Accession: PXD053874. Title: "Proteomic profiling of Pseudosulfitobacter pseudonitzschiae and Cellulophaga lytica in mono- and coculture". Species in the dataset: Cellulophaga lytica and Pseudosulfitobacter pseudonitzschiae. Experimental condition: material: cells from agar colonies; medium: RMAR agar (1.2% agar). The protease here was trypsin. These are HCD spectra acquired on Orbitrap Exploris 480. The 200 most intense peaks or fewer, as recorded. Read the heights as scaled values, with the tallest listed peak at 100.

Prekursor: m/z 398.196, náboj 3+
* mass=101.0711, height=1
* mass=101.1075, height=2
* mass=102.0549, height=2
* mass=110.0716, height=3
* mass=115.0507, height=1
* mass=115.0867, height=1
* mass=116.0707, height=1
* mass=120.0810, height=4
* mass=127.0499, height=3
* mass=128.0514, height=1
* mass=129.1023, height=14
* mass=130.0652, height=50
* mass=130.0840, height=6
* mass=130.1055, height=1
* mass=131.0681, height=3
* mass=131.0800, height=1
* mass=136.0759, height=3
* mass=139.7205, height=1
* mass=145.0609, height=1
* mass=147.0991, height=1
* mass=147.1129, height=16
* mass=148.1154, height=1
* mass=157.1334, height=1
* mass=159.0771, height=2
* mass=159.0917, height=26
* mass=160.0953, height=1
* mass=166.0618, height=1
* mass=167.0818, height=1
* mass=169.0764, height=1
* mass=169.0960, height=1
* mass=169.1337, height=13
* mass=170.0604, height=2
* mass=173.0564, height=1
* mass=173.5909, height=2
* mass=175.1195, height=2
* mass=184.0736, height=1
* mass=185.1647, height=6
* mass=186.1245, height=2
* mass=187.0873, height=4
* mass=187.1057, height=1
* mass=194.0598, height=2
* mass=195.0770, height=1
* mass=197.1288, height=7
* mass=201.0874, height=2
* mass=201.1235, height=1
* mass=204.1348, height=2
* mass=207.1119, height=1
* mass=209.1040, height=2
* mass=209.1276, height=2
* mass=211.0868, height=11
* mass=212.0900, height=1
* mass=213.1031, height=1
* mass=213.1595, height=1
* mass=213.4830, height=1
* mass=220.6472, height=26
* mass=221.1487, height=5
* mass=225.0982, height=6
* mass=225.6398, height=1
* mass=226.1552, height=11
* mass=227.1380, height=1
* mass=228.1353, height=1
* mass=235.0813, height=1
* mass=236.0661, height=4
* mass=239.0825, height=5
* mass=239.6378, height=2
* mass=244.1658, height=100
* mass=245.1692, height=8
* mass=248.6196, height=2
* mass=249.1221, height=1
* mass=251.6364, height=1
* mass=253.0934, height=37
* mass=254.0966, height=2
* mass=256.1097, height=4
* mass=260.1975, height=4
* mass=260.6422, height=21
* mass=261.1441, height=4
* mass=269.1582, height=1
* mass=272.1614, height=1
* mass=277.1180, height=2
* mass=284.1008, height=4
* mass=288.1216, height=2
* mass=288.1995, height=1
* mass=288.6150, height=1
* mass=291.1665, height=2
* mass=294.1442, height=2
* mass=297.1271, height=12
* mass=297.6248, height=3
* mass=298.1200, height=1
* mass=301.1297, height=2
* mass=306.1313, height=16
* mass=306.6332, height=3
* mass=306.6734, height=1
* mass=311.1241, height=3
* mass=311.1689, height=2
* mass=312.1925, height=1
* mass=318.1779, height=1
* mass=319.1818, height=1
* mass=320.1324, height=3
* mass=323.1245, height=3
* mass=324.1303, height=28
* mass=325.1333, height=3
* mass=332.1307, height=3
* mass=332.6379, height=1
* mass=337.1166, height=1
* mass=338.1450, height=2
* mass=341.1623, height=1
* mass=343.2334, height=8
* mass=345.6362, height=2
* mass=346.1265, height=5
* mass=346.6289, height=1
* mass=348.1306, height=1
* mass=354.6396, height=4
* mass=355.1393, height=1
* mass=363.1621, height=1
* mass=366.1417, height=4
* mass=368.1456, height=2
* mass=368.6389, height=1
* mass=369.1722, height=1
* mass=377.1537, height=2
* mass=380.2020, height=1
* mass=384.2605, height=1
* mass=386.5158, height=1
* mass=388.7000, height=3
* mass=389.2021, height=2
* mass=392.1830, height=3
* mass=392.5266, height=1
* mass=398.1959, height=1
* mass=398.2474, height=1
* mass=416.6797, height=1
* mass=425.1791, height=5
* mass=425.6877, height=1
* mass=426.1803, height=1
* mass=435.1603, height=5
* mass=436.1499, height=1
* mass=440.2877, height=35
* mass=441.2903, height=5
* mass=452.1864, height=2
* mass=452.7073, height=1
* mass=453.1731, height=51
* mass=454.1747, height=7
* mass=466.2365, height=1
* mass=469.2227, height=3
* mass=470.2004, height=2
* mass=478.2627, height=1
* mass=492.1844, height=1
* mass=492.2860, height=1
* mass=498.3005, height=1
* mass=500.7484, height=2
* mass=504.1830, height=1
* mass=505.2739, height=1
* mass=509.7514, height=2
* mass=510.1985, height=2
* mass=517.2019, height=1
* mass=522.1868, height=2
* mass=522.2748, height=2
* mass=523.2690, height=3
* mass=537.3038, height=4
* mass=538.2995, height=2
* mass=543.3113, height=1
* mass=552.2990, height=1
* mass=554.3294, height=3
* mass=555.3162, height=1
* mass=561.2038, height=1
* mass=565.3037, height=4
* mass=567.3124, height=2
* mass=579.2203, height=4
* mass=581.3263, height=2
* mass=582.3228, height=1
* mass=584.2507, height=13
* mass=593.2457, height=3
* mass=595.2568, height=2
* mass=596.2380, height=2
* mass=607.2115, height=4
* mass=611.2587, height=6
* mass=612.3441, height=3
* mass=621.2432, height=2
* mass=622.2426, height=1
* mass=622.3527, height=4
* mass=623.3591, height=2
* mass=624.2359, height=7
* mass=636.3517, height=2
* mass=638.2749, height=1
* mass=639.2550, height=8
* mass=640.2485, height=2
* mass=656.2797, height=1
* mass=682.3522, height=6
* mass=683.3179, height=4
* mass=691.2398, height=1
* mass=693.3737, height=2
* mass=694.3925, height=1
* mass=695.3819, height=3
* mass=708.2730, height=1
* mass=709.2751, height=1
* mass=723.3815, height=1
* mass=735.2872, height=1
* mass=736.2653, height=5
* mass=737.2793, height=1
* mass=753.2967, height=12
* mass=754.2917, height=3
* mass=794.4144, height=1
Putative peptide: DHAEWNPVPK (confidence 0.99)
PTMs: none | Elemental formula: C54H77N15O16 | Share of listed intensity explained: 56% | Bonds covered: 8 of 9 | Precursor neutral mass: 1191.566 Da | Order not shown by the fragments: D1-H2
Fragment matches:
- 147.1129: y1
- 244.1658: y2
- 343.2334: y3
- 440.2877: y4
- 220.6472: y4²⁺
- 554.3294: y5
- 253.0934: b2
- 127.0499: b2²⁺
- 324.1303: b3
- 453.1731: b4
- 639.2550: b5
- 320.1324: b5²⁺
- 753.2967: b6
- 377.1537: b6²⁺
- 129.1023: y1-H2O
- 130.0840: y1-NH3
- 226.1552: y2-H2O
- 227.1380: y2-NH3
- 537.3038: y5-NH3
- 269.1582: y5-NH3²⁺
- 723.3815: y6-NH3
- 235.0813: b2-H2O
- 435.1603: b4-H2O
- 621.2432: b5-H2O
- 311.1241: b5-H2O²⁺
- 735.2872: b6-H2O
- 736.2653: b6-NH3
- 368.1456: b6-H2O²⁺
- 368.6389: b6-NH3²⁺
- 225.0982: a2
- 425.1791: a4
- 611.2587: a5
- 398.1959: p³⁺
- 169.1337: internal PV-CO
- 197.1288: internal PV
- 201.0874: internal AE
- 209.1040: internal HA
- 301.1297: internal WN
- 311.1689: internal NPV
- 338.1450: internal HAE
- 101.1075: immonium K
- 102.0549: immonium E
- 110.0716: immonium H
- 159.0917: immonium W
- 130.1055: y1-H2O isotope
- 148.1154: y1 isotope
- 160.0953: immonium W isotope
- 221.1487: y4²⁺ isotope
- 245.1692: y2 isotope
- 254.0966: b2 isotope
- 325.1333: b3 isotope
- 426.1803: a4 isotope
- 441.2903: y4 isotope
- 454.1747: b4 isotope
- 622.2426: b5-H2O isotope